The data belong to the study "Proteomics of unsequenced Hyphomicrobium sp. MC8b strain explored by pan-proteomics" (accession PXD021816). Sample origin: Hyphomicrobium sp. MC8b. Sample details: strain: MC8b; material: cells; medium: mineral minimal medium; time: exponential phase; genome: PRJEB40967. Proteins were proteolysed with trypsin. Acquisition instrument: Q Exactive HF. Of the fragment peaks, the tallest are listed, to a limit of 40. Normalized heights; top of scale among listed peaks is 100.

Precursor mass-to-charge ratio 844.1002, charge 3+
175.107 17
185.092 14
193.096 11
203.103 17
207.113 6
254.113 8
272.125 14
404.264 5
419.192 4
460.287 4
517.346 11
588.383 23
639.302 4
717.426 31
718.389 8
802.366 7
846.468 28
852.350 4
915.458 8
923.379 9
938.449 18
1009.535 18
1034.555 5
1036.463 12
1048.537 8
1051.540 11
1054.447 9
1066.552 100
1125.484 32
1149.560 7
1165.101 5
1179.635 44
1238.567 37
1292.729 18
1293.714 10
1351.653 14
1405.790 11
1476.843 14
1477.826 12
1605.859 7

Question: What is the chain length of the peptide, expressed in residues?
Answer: 22 residues in total.

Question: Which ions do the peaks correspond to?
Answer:
a2 175.107
b2-H2O 185.092
b2 203.103
b3-H2O 272.125
y3 404.264
b4-H2O 419.192
y4 517.346
y5 588.383
y6 717.426
y7 846.468
y8 1009.535
y9-H2O 1048.537
b9 1054.447
y9 1066.552
b10 1125.484
y10 1179.635
b11 1238.567
y11 1292.729
b12 1351.653
y13 1476.843

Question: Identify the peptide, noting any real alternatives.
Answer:
1) TTSFYTSHEALLLGYEEALTRK, 0.99

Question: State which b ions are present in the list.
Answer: b2, b9, b10, b11 and b12.